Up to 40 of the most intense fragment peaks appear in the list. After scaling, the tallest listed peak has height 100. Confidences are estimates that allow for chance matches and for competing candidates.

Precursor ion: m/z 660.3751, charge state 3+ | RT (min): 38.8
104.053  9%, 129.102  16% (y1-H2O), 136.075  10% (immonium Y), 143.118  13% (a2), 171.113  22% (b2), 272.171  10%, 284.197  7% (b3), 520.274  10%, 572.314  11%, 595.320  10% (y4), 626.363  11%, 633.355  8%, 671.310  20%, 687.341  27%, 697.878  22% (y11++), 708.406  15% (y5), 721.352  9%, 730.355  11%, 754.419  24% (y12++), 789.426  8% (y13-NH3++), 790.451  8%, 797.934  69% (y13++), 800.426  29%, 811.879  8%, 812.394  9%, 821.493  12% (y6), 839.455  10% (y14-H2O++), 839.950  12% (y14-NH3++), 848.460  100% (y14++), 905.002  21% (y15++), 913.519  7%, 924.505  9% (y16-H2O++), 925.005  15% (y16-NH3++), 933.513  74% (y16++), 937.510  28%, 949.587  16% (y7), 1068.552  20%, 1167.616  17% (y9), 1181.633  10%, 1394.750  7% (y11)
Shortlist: {"LGLTSLNLCDKLLERYK": "almost certain"}
Modified residues: none
Chemical formula: C88H151N23O26S
Precursor mass error: +5.7 ppm
Matched intensity: 67%
Source protein: Aminotransferase (Amuc_1589, B2ULM2)
Measured neutral mass: 1978.103 Da
Order taken from the database: N7-L8, C9-D10, E14-K17
Probably mixed in: RGIEIGPVDMLIDSNVPR [z=3] - 272.171 is y2, 572.314 is y5, 626.363 is b6, 687.341 is y6, 800.426 is y7, 937.510 is b9, 1068.552 is b10, 1181.633 is b11

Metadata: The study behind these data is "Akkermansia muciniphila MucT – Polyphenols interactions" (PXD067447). Species: Akkermansia muciniphila ATCC BAA-835. The sample: strain: MucT (ATCC BAA-835); material: cells; medium: basal medium; treatment: vehicle control; time: 21 h. Protein cleavage by trypsin. MS2 spectra: HCD, acquired on Orbitrap Exploris 480.